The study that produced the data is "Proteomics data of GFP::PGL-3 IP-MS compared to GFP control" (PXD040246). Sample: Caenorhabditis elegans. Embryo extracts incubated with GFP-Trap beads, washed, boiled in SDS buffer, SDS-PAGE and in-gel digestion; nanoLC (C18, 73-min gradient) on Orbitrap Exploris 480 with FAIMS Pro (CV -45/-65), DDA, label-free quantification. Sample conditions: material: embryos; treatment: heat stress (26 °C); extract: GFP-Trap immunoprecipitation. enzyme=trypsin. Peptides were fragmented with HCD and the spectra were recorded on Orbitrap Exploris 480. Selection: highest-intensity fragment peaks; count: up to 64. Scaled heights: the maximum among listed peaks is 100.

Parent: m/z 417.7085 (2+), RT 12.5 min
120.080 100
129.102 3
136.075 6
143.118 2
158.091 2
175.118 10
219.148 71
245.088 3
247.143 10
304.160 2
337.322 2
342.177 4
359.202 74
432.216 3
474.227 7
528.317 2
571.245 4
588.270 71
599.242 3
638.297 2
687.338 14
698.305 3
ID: FVNDPSR
Match probability: 0.99
Explained intensity: 92%
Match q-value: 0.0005
Source protein: Pre-mRNA-processing factor 39 (prp-39, Q22961)
Location: 650-656
Precursor neutral mass: 833.402 Da
Matched peaks:
- 175.118: y1
- 359.202: y3
- 474.227: y4
- 588.270: y5
- 687.338: y6
- 247.143: b2
- 158.091: y1-17
- 342.177: y3-17
- 571.245: y5-17
- 219.148: a2
- 120.080: imm F